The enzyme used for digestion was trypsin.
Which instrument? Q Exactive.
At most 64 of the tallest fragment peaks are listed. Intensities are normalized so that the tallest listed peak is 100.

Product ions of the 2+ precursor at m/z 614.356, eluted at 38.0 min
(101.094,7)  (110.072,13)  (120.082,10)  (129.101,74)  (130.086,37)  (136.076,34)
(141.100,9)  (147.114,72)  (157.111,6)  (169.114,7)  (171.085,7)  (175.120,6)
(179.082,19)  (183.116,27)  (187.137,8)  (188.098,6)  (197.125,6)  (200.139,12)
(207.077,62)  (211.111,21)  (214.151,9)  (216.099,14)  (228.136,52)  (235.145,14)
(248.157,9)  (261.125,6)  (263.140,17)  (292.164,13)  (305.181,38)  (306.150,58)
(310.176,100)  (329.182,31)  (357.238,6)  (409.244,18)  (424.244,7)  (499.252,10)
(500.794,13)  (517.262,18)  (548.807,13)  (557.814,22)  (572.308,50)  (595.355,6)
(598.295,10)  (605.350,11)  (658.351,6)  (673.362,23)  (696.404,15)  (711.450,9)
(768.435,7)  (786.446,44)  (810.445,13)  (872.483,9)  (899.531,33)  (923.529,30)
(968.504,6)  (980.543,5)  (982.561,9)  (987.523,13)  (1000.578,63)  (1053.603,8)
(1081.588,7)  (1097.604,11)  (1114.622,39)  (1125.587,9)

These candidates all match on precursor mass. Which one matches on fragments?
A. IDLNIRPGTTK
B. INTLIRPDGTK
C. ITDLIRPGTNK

B, that is, INTLIRPDGTK. Matching the b and y ions to the spectrum gives 6 for A, 17 for B and 4 for C.

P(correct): 99%
Peak labels: 147.114: y1 | 248.157: y2 | 305.181: y3 | 517.262: y5 | 673.362: y6 | 786.446: y7 | 899.531: y8 | 1000.578: y9 | 500.794: y9++ | 1114.622: y10 | 557.814: y10++ | 228.136: b2 | 329.182: b3 | 711.450: b6 | 923.529: b8 | 980.543: b9 | 1081.588: b10 | 129.101: y1-H2O | 130.086: y1-NH3 | 499.252: y5-H2O | 768.435: y7-H2O | 982.561: y9-H2O | 1097.604: y10-NH3 | 548.807: y10-H2O++ | 211.111: b2-NH3 | 200.139: a2 | 1053.603: a10 | 605.350: precursor-H2O++ | 216.099: int. NT